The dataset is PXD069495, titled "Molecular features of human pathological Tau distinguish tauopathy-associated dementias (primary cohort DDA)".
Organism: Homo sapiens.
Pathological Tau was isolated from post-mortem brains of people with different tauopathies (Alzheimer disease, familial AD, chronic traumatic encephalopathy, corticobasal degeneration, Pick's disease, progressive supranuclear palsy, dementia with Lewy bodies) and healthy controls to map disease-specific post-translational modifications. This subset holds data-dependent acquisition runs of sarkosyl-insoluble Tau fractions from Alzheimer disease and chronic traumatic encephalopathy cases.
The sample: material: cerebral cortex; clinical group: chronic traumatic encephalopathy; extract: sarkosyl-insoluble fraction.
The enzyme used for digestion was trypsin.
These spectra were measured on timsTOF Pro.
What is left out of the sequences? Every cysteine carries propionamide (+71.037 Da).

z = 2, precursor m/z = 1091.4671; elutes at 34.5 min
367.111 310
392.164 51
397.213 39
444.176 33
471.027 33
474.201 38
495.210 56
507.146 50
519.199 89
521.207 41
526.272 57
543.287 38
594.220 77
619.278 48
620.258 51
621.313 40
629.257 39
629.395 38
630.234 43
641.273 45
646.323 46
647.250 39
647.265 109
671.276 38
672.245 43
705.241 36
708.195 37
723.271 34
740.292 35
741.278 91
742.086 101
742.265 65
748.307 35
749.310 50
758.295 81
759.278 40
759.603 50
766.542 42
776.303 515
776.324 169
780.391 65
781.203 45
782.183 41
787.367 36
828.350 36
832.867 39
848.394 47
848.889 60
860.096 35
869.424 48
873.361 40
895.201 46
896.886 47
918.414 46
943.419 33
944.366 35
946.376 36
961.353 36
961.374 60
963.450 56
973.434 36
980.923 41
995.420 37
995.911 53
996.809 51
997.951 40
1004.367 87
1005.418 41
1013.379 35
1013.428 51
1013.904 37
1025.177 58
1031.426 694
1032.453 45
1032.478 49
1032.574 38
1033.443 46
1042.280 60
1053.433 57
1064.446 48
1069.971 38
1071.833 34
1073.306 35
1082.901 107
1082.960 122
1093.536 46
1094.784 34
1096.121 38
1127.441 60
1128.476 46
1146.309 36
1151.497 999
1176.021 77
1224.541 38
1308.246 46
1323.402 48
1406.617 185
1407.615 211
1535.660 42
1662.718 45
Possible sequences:
* SSSQEQEPSAPPEAHGPVCC [very high, 99%]
PTMs: only the fixed ones
Theoretical neutral mass: 2180.9103 Da
Error: +4.3 ppm
Explained intensity: 51%
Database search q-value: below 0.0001
Protein match: Tectonin beta-propeller repeat-containing protein 1 (TECPR1, Q7Z6L1)
Residues: 1146-1165
Taxon: Homo sapiens
Peaks accounted for:
367.111: y2
620.258: y5
828.350: y7
1151.497: y10
1406.617: y13
1535.660: y14
896.886: y16++
519.199: b5
647.265: b6
776.303: b7
873.361: b8
1031.426: b10
1128.476: b11
995.420: b19++
995.911: y18-NH3++
629.257: b6-H2O
630.234: b6-NH3
758.295: b7-H2O
759.278: b7-NH3
1013.428: b10-H2O
1407.615: b14-H2O
748.307: a7
1082.960: prec-NH3++